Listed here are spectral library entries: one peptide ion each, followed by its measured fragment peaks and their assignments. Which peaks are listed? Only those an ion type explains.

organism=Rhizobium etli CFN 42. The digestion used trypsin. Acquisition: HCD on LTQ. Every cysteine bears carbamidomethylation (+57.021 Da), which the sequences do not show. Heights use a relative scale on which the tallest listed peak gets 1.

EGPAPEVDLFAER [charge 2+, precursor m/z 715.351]
120.081 / 0.02 Imm-F
141.103 / 0.03 internal PA-CO
169.061 / 0.02 b2-H2O
169.098 / 0.04 internal PA
175.119 / 0.07 y1
187.072 / 0.03 b2
199.108 / 0.03 internal PE-CO
226.119 / 0.02 internal GPA
227.103 / 0.10 internal PE
266.114 / 0.23 b3-H2O
284.125 / 0.10 b3
304.162 / 0.02 y2
326.172 / 0.04 internal PEV
327.167 / 0.07 a4
337.152 / 0.04 b4-H2O
355.162 / 0.04 b4
375.199 / 0.03 y3
441.200 / 0.04 internal PEVD
522.269 / 0.05 y4
538.276 / 0.27 y9++
622.321 / 0.02 y11++
635.352 / 0.09 y5
750.378 / 0.12 y6
849.449 / 0.15 y7
978.491 / 0.09 y8
1058.522 / 0.02 y9-NH3
1075.544 / 1.00 y9
1146.581 / 0.07 y10
Certainty: confident, 99%

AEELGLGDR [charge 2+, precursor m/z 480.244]
143.118 / 0.05 internal LG-CO
158.093 / 0.03 y1-NH3
171.113 / 0.05 internal LG
173.093 / 0.58 a2
175.119 / 0.31 y1
201.087 / 0.69 b2
259.093 / 0.05 internal EE
290.146 / 0.04 y2
315.682 / 0.03 y6++
330.129 / 0.30 b3
347.168 / 0.33 y3
460.253 / 0.15 y4
517.274 / 1.00 y5
630.358 / 0.52 y6
741.392 / 0.11 y7-H2O
759.401 / 0.74 y7
870.438 / 0.05 y8-H2O
888.445 / 0.04 y8
Certainty: confident, 99%

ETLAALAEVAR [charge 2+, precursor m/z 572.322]
157.134 / 0.05 internal LA-CO
175.119 / 0.16 y1
185.129 / 0.08 internal LA
187.145 / 0.04 internal TL-CO
197.129 / 0.03 internal TL-H2O
203.103 / 0.09 a2
213.087 / 0.27 b2-H2O
215.140 / 0.04 internal TL
231.098 / 0.14 b2
246.157 / 0.06 y2
256.166 / 0.08 internal LAA
286.177 / 0.03 internal TLA
326.172 / 0.33 b3-H2O
344.182 / 0.09 b3
345.225 / 0.10 y3
397.209 / 0.32 b4-H2O
415.219 / 0.06 b4
468.246 / 0.18 b5-H2O
474.268 / 0.20 y4
486.257 / 0.04 b5
545.305 / 0.67 y5
581.331 / 0.04 b6-H2O
658.390 / 0.77 y6
729.427 / 1.00 y7
800.464 / 0.80 y8
913.549 / 0.33 y9
Certainty: confident, 99%

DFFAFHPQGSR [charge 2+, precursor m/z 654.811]
110.072 / 0.14 Imm-H
120.081 / 0.23 Imm-F
175.119 / 0.16 y1
235.108 / 0.33 a2
263.104 / 0.35 b2
285.135 / 0.05 internal FH
341.176 / 0.14 y6++
410.172 / 0.30 b3
414.710 / 0.06 y7++
450.229 / 0.13 y8++
481.209 / 0.20 b4
523.763 / 0.20 y9++
544.285 / 1.00 y5
597.297 / 0.07 y10++
681.344 / 0.51 y6
737.344 / 0.09 a6
765.337 / 0.09 b6
828.413 / 0.43 y7
899.450 / 0.37 y8
1046.520 / 0.20 y9
Certainty: confident, 99%